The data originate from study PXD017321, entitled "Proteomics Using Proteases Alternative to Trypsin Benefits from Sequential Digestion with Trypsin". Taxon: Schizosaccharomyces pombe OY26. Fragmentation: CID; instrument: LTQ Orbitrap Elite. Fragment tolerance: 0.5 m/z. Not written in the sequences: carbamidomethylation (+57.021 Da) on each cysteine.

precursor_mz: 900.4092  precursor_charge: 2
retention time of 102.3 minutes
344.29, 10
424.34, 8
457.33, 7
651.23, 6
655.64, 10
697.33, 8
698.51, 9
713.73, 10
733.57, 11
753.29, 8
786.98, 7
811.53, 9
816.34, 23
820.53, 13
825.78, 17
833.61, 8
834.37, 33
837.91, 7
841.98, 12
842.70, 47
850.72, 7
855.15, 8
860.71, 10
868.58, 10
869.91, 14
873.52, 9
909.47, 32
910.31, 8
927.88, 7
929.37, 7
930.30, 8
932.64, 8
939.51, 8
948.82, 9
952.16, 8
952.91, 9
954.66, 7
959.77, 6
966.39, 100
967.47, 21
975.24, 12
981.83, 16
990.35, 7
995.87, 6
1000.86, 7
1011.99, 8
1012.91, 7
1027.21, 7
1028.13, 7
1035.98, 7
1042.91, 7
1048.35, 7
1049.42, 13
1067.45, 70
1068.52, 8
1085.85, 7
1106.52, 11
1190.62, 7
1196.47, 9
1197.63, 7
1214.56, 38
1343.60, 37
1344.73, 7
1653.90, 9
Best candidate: DDLIEFTGPDSWNYK - firm, 99%
Modifications: none
Elemental formula: C82H114N18O28
Mass error: -0.6 ppm
Share of listed intensity explained: 57%
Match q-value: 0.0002
Taxon: Schizosaccharomyces pombe
Measured neutral mass: 1798.804 Da
Order not fixed by the main ion series: D2-L3, P9-D10, N13-K15
Assigned peaks: {"344.29": "b3", "424.34": "y3", "457.33": "b4", "697.33": "y5", "816.34": "b7-H2O", "834.37": "b7", "842.70": "y14^2", "873.52": "b8-H2O", "909.47": "y7", "910.31": "y7 13C", "966.39": "y8", "967.47": "y8 13C", "1049.42": "y9-H2O", "1067.45": "y9", "1068.52": "y9 13C", "1190.62": "b11", "1196.47": "y10-H2O", "1197.63": "y10-H2O 13C", "1214.56": "y10", "1343.60": "y11", "1344.73": "y11 13C"}